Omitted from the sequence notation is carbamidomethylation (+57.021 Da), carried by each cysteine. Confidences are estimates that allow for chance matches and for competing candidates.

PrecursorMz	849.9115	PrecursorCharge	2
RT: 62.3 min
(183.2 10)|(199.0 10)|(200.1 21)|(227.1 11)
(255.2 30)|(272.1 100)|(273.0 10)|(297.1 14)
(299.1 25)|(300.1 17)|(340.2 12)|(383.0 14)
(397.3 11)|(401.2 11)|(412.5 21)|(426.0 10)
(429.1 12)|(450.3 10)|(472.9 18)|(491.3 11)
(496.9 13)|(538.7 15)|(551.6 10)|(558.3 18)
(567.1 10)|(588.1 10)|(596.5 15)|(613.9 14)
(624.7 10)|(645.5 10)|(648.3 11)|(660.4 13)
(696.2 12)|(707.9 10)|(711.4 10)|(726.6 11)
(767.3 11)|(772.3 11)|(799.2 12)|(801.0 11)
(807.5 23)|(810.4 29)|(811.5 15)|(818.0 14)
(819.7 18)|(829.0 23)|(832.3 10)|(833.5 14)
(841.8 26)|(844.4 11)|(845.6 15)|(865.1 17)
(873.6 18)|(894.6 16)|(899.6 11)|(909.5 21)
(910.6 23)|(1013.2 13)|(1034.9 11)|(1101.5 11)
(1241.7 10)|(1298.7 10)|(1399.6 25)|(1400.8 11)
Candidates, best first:
1. WITGSNMVVDGGYTAK: 90%
Mods: none; Formula: C75H115N19O24S; Calculated mass: 1697.8083 Da; Mass error: +0.1 ppm; Intensity explained: 27%; Protein: Short-chain dehydrogenase (BK022_02430, A0A1S1PDA8); Species: Methylorubrum extorquens
Ions assigned: 200.1: y2-H2O | 272.1: a2 | 401.2: b3 | 711.4: y7 | 772.3: b7-H2O | 810.4: y8 | 811.5: y8 13C | 909.5: y9 | 1241.7: y12 | 1298.7: y13 | 1399.6: y14 | 1400.8: y14 13C

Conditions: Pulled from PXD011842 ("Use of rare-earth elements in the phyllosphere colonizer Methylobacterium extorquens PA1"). Species: Methylorubrum extorquens PA1. Sample details: strain: PA1; material: bacterial cells. Peptides were produced with trypsin as the protease. The fragmentation method was HCD, and the measurements were made on Orbitrap Fusion. The fragment scans are low resolution (about ±0.5 m/z).